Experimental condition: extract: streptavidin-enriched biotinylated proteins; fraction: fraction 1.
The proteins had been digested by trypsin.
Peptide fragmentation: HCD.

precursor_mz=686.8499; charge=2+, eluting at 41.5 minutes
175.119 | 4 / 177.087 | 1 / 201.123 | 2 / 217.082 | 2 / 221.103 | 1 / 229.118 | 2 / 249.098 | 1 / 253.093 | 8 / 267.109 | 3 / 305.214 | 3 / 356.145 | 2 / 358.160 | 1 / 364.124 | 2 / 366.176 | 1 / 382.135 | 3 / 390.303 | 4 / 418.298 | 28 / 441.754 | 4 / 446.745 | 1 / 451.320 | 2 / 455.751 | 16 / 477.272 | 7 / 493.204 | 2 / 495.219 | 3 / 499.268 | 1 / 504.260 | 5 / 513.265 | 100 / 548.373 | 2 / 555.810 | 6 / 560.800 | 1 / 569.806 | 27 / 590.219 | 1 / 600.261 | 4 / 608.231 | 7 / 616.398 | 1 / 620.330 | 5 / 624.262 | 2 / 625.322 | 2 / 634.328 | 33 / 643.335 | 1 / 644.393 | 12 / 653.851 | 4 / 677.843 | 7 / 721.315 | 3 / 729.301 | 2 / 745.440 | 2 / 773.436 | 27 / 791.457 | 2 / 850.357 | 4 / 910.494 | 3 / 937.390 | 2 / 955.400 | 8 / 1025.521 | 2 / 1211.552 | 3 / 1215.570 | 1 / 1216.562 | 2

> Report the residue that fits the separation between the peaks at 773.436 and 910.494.
The distance between the peaks is 137.058, which fits the residue mass of histidine (H), 137.059.

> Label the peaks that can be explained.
[(600.261, "y5"), (729.301, "y6 +E"), (955.400, "y8 +PE"), (418.298, "b1 +[TMTpro]-I"), (644.393, "b3 +PE"), (773.436, "b4 +E"), (910.494, "b5 +H"), (455.751, "b5(2+)"), (1025.521, "b6 +D"), (513.265, "b6(2+)"), (569.806, "b7(2+) +L"), (634.328, "b8(2+) +E"), (217.082, "y2-18"), (937.390, "y8-18"), (446.745, "b5-18(2+)"), (504.260, "b6-18(2+)"), (560.800, "b7-18(2+)"), (625.322, "b8-18(2+)"), (390.303, "a1"), (616.398, "a3"), (745.440, "a4"), (677.843, "prec-18(2+)"), (201.123, "int. DL-28"), (229.118, "int. DL"), (249.098, "int. EH-18"), (253.093, "int. HD"), (267.109, "int. EH"), (356.145, "int. PEE"), (358.160, "int. DLE"), (364.124, "int. EHD-18"), (366.176, "int. HDL"), (382.135, "int. EHD"), (493.204, "int. PEEH"), (495.219, "int. EHDL"), (608.231, "int. PEEHD"), (721.315, "int. PEEHDL"), (305.214, "tag ion")]

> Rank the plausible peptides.
[TMTpro]-IPEEHDLES [almost certain]